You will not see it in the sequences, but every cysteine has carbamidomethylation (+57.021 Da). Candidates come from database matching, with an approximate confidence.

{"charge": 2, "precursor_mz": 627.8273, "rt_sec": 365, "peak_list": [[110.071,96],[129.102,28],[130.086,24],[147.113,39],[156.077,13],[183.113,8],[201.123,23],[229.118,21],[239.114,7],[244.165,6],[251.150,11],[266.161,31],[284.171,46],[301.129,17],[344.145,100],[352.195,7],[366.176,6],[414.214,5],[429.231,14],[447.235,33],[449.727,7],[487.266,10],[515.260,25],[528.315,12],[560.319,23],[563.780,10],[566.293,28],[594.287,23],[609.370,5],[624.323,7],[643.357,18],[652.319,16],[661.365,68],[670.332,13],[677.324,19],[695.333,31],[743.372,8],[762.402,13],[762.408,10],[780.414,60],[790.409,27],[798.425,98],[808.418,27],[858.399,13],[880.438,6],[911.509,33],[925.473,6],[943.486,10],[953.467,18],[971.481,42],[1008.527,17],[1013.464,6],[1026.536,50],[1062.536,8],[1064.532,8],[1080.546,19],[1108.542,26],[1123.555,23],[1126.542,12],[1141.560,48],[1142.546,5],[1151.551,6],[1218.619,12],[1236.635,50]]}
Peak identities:
immonium H 110.071
y1-H2O 129.102
y1-NH3 130.086
y1 147.113
a2 201.123
b2 229.118
internal HT 239.114
internal LH 251.150
y2-H2O 266.161
y2 284.171
internal YH 301.129
b3 344.145
internal LHT 352.195
internal DLH 366.176
internal LYH 414.214
y3 447.235
internal HTLY 515.260
y4 560.319
a5 566.293
b5 594.287
y5-H2O 643.357
y5 661.365
b6-H2O 677.324
b6 695.333
y6-H2O 780.414
b7-H2O 790.409
y6 798.425
b7 808.418
y7 911.509
a8 943.486
b8-H2O 953.467
b8 971.481
y8-H2O 1008.527
y8 1026.536
a9 1080.546
b9 1108.542
y9-H2O 1123.555
y9 1141.560
Peptide: LDDLHTLYHK
Probability: 99%
Calculated mass: 1253.6404 Da
Precursor mass error: -0.3 ppm
Matched intensity: 81%
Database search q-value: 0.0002
Order not shown by the fragments: none

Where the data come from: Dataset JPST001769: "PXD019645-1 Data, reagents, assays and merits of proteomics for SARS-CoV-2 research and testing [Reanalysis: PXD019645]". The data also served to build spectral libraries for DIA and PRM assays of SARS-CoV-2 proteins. Proteolysis was carried out with trypsin. MS instrument: Orbitrap Fusion Lumos.